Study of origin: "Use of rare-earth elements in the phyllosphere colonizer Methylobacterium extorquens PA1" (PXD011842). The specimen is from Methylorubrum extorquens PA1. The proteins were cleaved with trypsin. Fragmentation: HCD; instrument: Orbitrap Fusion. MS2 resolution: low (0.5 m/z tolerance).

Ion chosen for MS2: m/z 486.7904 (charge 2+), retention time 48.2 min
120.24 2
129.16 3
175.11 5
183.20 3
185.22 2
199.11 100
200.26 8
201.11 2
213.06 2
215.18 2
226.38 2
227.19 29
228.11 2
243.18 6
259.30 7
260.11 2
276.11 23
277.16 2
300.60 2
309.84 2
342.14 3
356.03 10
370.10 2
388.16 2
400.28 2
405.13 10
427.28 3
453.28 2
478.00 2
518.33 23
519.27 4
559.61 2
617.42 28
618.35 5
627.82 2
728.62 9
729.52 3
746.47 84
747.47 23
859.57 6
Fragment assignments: 175.11 y1 +R, 276.11 y2 +T, 405.13 y3 +E, 518.33 y4 +I, 617.42 y5 +V, 746.47 y6 +E, 859.57 y7 +I, 227.19 b2 +LI, 356.03 b3 +E, 259.30 y2-NH3, 388.16 y3-NH3, 199.11 a2, 427.28 a4, 478.00 precursor-H2O²⁺, 519.27 y4 13C, 618.35 y5 13C, 747.47 y6 13C
Possible identities: {"LIEVIETR": 0.99}
Modified residues: none; Calculated monoisotopic mass: 971.5651 Da; Mass error: +1.1 ppm; Intensity explained: 85%; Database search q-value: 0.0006; Taxon: Methylorubrum extorquens; Measured neutral mass: 971.566 Da